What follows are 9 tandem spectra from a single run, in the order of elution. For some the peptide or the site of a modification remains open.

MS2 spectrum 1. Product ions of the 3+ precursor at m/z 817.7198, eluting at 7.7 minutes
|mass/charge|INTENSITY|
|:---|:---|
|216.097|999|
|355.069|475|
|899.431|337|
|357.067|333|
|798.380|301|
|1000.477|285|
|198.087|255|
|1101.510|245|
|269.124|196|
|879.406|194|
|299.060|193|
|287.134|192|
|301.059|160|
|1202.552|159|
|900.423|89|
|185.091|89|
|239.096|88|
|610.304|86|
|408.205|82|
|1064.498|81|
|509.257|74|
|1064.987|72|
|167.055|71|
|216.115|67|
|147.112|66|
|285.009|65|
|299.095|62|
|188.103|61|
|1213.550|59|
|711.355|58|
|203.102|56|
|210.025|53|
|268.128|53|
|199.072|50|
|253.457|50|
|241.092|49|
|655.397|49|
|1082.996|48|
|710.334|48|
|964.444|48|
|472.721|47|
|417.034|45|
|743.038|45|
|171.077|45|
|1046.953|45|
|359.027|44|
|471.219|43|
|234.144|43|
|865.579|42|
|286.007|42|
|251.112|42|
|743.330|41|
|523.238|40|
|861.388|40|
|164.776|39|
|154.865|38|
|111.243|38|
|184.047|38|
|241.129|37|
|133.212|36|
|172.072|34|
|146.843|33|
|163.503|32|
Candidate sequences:
  NTAPTTGNSTTTTTTTTSTTTSSSK as its M+1 isotope	98%
Peak labels: 147.112 y1 | 172.072 internal GN | 185.091 internal TT-H2O | 188.103 a2 | 198.087 b2-H2O | 199.072 b2-NH3 | 203.102 internal TT | 216.097 b2 | 234.144 y2 | 269.124 b3-H2O | 287.134 b3 | 408.205 y4 | 471.219 internal PTTGN | 509.257 y5 | 610.304 y6 | 711.355 y7 | 798.380 y8 | 899.431 y9 | 1000.477 y10 | 1101.510 y11 | 1202.552 y12

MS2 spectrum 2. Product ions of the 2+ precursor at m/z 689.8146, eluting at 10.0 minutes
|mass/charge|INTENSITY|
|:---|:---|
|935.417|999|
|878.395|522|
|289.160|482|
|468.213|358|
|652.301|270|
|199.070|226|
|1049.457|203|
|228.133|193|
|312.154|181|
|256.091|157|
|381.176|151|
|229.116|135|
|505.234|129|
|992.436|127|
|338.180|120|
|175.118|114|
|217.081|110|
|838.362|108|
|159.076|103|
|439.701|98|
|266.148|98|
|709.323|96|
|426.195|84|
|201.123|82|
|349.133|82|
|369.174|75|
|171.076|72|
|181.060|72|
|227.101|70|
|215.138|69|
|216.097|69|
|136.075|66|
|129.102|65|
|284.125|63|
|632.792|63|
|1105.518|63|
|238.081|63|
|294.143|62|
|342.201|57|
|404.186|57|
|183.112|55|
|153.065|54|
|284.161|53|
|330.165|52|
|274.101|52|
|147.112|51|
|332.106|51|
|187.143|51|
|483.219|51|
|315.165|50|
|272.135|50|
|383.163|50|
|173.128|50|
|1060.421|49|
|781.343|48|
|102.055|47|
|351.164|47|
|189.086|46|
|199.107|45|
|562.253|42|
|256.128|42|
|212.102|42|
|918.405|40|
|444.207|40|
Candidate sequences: no reliable match

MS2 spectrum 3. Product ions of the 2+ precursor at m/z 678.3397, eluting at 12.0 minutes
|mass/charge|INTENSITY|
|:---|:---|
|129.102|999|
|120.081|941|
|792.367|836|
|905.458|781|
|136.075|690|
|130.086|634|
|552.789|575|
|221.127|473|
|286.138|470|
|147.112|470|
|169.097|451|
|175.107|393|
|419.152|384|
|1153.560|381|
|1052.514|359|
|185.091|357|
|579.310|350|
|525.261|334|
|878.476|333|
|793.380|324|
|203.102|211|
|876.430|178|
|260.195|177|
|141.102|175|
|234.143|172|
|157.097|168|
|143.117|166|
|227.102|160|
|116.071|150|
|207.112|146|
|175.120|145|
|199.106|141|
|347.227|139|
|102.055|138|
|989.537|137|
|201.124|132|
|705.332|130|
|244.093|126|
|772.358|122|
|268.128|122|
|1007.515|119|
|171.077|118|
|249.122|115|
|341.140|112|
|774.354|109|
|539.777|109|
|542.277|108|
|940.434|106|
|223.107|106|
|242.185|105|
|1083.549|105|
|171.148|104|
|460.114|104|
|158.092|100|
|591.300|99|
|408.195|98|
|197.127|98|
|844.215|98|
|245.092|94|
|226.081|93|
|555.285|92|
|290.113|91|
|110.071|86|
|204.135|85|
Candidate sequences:
  TTTFLSNQ[Deamidated]DLSK	65%
  TTTFLSN[Deamidated]QDLSK	30%
Peak labels (top candidate): 120.081 imm. F | 129.102 y1-H2O | 130.086 y1-NH3 | 147.112 y1 | 175.107 a2 | 185.091 b2-H2O | 201.124 internal LS | 203.102 b2 | 221.127 internal TF-CO | 234.143 y2 | 244.093 internal NQ[Deamidated] | 249.122 internal TF | 286.138 b3-H2O | 347.227 y3 | 591.300 y5 | 705.332 y6 | 774.354 y7-H2O | 792.367 y7 | 905.458 y8 | 1052.514 y9 | 1153.560 y10

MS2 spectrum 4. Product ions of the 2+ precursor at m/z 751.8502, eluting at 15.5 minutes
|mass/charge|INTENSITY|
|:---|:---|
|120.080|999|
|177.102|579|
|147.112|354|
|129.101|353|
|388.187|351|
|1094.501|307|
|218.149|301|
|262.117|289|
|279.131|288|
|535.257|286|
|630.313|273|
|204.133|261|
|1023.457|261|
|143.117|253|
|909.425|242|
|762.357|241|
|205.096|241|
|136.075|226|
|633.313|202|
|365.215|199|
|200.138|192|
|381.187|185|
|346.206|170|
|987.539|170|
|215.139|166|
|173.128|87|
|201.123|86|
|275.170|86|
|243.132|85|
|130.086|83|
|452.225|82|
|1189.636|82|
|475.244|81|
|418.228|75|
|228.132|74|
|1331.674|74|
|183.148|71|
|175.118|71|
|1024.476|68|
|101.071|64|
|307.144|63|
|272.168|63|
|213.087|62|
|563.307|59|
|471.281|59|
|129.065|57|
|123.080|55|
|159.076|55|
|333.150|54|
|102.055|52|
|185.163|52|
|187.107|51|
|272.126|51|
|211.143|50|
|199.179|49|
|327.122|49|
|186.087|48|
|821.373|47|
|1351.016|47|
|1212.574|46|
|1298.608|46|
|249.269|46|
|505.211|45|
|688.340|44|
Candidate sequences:
  GFGFANFESAE[Carbamidomethyl]AAK	30%
Peak labels: 102.055 imm. E | 120.080 imm. F | 129.101 y1-H2O | 130.086 y1-NH3 | 147.112 y1 | 159.076 internal SA | 177.102 a2 | 186.087 internal AN | 200.138 y2-H2O | 201.123 y2-NH3 | 205.096 b2 | 218.149 y2 | 262.117 b3 | 475.244 y4 | 633.313 y6 | 762.357 y7 | 909.425 y8 | 1023.457 y9 | 1094.501 y10 | 1298.608 y12

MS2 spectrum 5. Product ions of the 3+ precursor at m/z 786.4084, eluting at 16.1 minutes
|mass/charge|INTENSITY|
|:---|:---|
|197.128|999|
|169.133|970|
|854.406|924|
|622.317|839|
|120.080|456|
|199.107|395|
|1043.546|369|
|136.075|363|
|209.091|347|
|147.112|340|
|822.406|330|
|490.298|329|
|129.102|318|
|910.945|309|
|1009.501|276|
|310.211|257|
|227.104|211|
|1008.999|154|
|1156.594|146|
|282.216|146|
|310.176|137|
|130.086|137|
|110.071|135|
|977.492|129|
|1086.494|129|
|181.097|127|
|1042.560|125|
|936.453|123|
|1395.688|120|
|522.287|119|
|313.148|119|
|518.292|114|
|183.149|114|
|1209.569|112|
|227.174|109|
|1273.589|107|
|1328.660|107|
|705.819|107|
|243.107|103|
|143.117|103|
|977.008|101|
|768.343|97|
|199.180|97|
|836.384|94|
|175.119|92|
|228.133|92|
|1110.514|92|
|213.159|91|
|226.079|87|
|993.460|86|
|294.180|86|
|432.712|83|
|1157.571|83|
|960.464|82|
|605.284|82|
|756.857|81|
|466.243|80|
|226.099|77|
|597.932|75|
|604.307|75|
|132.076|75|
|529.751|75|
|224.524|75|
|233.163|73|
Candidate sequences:
  EPIPVIPTVHYNM[Oxidation]GGIPTNYK as its M+1 isotope	99%
Peak labels: 110.071 imm. H | 129.102 y1-H2O | 130.086 y1-NH3 | 136.075 imm. Y | 147.112 y1 | 199.107 a2 | 209.091 b2-H2O | 227.104 b2 | 228.133 internal GGI | 310.176 y2 | 310.211 internal IPV | 313.148 internal PTN | 518.292 b5-H2O | 604.307 y5-H2O | 605.284 y5-NH3 | 622.317 y5 | 705.819 y12^2 | 822.406 y15-CH4SO^2 | 854.406 y15^2 | 910.945 y16^2 | 960.464 y17^2 | 977.008 y18-CH4SO^2 | 1008.999 y18^2 | 1009.501 y18^2 iso1 | 1110.514 y10 | 1273.589 y11

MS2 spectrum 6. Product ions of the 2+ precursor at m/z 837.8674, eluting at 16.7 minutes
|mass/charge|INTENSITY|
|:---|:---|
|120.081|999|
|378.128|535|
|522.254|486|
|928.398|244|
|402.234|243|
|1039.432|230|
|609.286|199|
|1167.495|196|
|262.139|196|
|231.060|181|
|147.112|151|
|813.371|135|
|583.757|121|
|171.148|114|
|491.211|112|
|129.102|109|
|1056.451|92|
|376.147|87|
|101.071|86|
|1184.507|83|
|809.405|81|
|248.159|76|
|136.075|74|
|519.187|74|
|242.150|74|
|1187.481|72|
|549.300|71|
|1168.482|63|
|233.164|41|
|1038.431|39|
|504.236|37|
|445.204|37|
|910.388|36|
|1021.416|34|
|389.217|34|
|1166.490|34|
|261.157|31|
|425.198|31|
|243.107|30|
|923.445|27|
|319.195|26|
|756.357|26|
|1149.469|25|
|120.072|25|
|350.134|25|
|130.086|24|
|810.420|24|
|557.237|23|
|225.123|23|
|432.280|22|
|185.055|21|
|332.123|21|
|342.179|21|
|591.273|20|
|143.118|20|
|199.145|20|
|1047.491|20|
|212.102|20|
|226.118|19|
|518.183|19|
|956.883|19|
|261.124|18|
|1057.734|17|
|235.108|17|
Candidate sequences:
  DDFLQQN[Deamidated]GFSPYDK	99%
Peak labels: 101.071 imm. Q | 120.081 imm. F | 129.102 y1-H2O | 130.086 y1-NH3 | 136.075 imm. Y | 147.112 y1 | 231.060 b2 | 233.164 internal FL-CO | 235.108 internal FS | 242.150 internal LQ | 261.124 internal PY | 261.157 internal FL | 262.139 y2 | 350.134 a3 | 376.147 internal PYD | 378.128 b3 | 389.217 internal FLQ | 425.198 y3 | 491.211 b4 | 504.236 y4-H2O | 522.254 y4 | 583.757 y10-H2O^2 | 591.273 y5-H2O | 609.286 y5 | 756.357 y6 | 813.371 y7 | 910.388 y8-H2O | 928.398 y8 | 1039.432 y9-NH3 | 1056.451 y9 | 1166.490 y10-H2O | 1167.495 y10-NH3 | 1184.507 y10

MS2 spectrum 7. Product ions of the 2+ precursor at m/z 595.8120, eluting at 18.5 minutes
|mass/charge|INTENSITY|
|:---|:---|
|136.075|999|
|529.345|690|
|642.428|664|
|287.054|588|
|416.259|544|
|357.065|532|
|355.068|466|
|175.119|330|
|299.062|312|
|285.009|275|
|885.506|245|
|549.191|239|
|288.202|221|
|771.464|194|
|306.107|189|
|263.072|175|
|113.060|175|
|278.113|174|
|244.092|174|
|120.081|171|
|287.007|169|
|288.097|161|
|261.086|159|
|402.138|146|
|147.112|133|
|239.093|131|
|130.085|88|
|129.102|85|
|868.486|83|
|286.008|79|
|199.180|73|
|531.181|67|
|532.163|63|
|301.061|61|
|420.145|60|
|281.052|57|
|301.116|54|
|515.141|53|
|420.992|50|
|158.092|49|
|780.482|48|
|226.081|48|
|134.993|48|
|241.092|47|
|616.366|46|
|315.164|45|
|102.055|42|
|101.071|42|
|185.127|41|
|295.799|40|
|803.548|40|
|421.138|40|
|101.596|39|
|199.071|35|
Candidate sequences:
  [Formyl]-NYNELIQLR	85%
Peak labels: 101.071 imm. Q | 102.055 imm. E | 136.075 imm. Y | 158.092 y1-NH3 | 175.119 y1 | 226.081 internal NE-H2O | 244.092 internal NE | 278.113 a2 | 288.097 b2-H2O | 288.202 y2 | 306.107 b2 | 402.138 b3-H2O | 416.259 y3 | 420.145 b3 | 529.345 y4 | 531.181 b4-H2O | 532.163 b4-NH3 | 549.191 b4 | 642.428 y5 | 771.464 y6 | 868.486 y7-NH3 | 885.506 y7

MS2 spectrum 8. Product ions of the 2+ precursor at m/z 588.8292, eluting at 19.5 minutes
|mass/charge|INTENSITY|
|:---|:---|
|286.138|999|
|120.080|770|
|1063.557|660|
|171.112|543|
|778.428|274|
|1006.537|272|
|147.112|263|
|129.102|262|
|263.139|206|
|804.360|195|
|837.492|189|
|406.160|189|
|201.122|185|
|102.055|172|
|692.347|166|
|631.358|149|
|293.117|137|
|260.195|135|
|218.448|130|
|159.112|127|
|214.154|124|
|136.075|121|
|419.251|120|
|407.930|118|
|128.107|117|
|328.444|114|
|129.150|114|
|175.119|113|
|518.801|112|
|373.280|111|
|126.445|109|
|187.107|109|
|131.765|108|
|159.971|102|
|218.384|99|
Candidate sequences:
  IGDLFQ[Deamidated]EIIK	98%
Peak labels: 102.055 imm. E | 120.080 imm. F | 129.102 y1-H2O | 147.112 y1 | 171.112 b2 | 260.195 y2 | 286.138 b3 | 373.280 y3 | 406.160 internal FQ[Deamidated]E | 631.358 y5 | 778.428 y6 | 1006.537 y8 | 1063.557 y9

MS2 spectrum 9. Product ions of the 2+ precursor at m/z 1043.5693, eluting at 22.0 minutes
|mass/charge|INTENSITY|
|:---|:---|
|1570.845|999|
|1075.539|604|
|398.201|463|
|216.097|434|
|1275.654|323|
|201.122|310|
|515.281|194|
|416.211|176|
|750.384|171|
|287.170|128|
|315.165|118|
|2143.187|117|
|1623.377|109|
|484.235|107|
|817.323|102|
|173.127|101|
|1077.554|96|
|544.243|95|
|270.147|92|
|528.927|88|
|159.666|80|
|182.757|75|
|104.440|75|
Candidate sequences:
  SLSQVPVVSLPIDFGVTGNR as its M+1 isotope	90%
Peak labels: 173.127 a2 | 201.122 b2 | 216.097 internal SQ | 270.147 b3-H2O | 315.165 internal SQV | 398.201 b4-H2O | 416.211 b4 | 515.281 b5 | 750.384 y7 | 1075.539 y10 | 1275.654 y12 | 1570.845 y15

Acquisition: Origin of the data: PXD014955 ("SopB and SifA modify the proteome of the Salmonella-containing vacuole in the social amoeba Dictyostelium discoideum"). Species in the dataset: Dictyostelium discoideum and Salmonella enterica subsp. enterica serovar Typhimurium str. 14028S. Experimental condition: fraction: gel slice 4. Digestion enzyme: trypsin. Mass spectrometer: Q Exactive. Fragmentation method: HCD.